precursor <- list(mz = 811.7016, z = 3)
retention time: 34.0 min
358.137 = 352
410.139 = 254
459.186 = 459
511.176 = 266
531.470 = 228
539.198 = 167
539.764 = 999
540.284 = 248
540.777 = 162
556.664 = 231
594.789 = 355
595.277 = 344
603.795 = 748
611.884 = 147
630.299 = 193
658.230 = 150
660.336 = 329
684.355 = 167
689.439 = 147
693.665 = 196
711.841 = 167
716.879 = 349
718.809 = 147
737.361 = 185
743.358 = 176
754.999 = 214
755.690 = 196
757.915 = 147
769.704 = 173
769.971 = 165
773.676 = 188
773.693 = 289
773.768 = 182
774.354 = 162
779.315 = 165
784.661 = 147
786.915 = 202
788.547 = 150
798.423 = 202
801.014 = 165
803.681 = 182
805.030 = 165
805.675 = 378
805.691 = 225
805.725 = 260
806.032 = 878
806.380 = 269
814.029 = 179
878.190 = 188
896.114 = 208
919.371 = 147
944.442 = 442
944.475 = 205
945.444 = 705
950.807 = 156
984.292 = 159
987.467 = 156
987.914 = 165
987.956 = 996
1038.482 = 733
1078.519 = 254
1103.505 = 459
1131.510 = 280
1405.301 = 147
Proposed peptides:
#1 NGGETSEM[Dioxidation]YLIQPEDSSKPYR (0.40)
Measured neutral mass: 2432.083 Da
Assigned peaks:
m/z 1078.519: y9
m/z 539.764: y9^2
m/z 603.795: y10^2
m/z 660.336: y11^2
m/z 716.879: y12^2
m/z 798.423: y13^2
m/z 944.442: y15^2
m/z 987.956: y16^2
m/z 1038.482: y17^2
m/z 1131.510: y19^2
m/z 773.693: y20^3
m/z 358.137: b4
m/z 459.186: b5
m/z 594.789: y10-H2O^2
m/z 595.277: y10-NH3^2
m/z 658.230: b7-NH3
m/z 805.691: precursor-H2O^3
m/z 806.032: precursor-NH3^3

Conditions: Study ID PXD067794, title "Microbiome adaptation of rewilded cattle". Organism: Bos taurus. Experimental condition: material: feces; setting: rewilded free-ranging herd, forest and coastal foraging; extract: microbial cell protein, in-gel tryptic digest. Protease for the digest: trypsin. Note that the instrument was timsTOF Pro.